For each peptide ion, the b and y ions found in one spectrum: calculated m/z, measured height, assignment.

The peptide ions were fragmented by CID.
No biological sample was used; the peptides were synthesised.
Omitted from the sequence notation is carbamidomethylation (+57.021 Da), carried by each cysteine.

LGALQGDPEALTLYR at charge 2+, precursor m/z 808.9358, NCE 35
242.15: 40 "b3"
338.18: 40 "y2"
355.23: 60 "b4"
451.27: 90 "y3"
481.77: 40 "y8^2"
483.29: 130 "b5"
540.31: 30 "b6"
552.31: 270 "y4"
631.82: 50 "y11^2"
655.34: 360 "b7"
665.40: 90 "y5"
688.36: 140 "y12^2"
723.88: 50 "y13^2"
736.44: 100 "y6"
752.39: 50 "b8"
865.48: 30 "y7"
881.44: 40 "b9"
952.47: 90 "b10"
962.53: 1000 "y8"
1065.56: 180 "b11"
1077.56: 170 "y9"
1134.58: 790 "y10"
1166.61: 60 "b12"
1262.64: 330 "y11"
1279.69: 40 "b13"
1375.72: 20 "y12"
1442.75: 60 "b14"

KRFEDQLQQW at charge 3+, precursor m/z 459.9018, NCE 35
205.10: 220 "y1"
333.16: 70 "y2"
338.67: 20 "b5^2"
402.70: 20 "b6^2"
432.27: 20 "b3"
523.27: 400 "b8^2"
587.30: 1000 "b9^2"

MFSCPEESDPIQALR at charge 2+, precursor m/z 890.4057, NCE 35
279.12: 30 "b2"
288.20: 20 "y2"
359.24: 60 "y3"
366.15: 30 "b3"
487.30: 80 "y4"
526.18: 80 "b4"
600.38: 20 "y5"
627.82: 250 "y11^2"
697.44: 480 "y6"
707.84: 230 "y12^2"
751.35: 150 "y13^2"
752.27: 40 "b6"
812.46: 200 "y7"
824.89: 50 "y14^2"
881.32: 420 "b7"
899.49: 230 "y8"
968.35: 60 "b8"
1028.54: 120 "y9"
1083.38: 220 "b9"
1157.58: 50 "y10"
1254.63: 1000 "y11"
1293.51: 50 "b11"
1414.66: 40 "y12"
1421.57: 50 "b12"
1492.61: 30 "b13"
1501.70: 50 "y13"
1605.69: 70 "b14"

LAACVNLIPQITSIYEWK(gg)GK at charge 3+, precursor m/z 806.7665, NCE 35
256.17: 20 "b3"
381.20: 10 "y5^2"
416.20: 70 "b4"
446.27: 110 "y3"
462.73: 40 "y6^2"
515.26: 120 "b5"
519.27: 20 "y7^2"
562.79: 30 "y8^2"
613.31: 120 "y9^2"
629.31: 70 "b6"
632.35: 270 "y4"
669.86: 30 "y10^2"
733.89: 40 "y11^2"
742.39: 240 "b7"
761.39: 230 "y5"
782.41: 1000 "y12^2"
838.95: 680 "y13^2"
855.48: 520 "b8"
895.50: 240 "y14^2"
924.46: 700 "y6"
952.53: 290 "b9"
1002.05: 560 "y16^2"
1037.54: 140 "y7"
1080.59: 110 "b10"
1082.07: 150 "y17^2"
1108.08: 20 "b18^2"
1117.59: 330 "y18^2"
1124.57: 170 "y8"
1136.59: 20 "b19^2"
1153.10: 30 "y19^2"
1193.67: 40 "b11"
1225.62: 170 "y9"
1294.72: 20 "b12"
1338.71: 40 "y10"
1381.75: 10 "b13"
1466.76: 10 "y11"
1563.82: 230 "y12"

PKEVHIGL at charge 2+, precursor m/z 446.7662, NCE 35
132.10: 20 "y1"
189.12: 150 "y2"
226.15: 300 "b2"
296.17: 130 "b5^2"
302.21: 260 "y3"
334.19: 20 "y6^2"
352.71: 1000 "b6^2"
355.20: 160 "b3"
381.22: 690 "b7^2"
398.24: 230 "y7^2"
439.27: 340 "y4"
454.27: 100 "b4"
538.33: 190 "y5"
591.32: 650 "b5"
667.38: 760 "y6"
704.41: 260 "b6"
761.43: 50 "b7"
795.47: 180 "y7"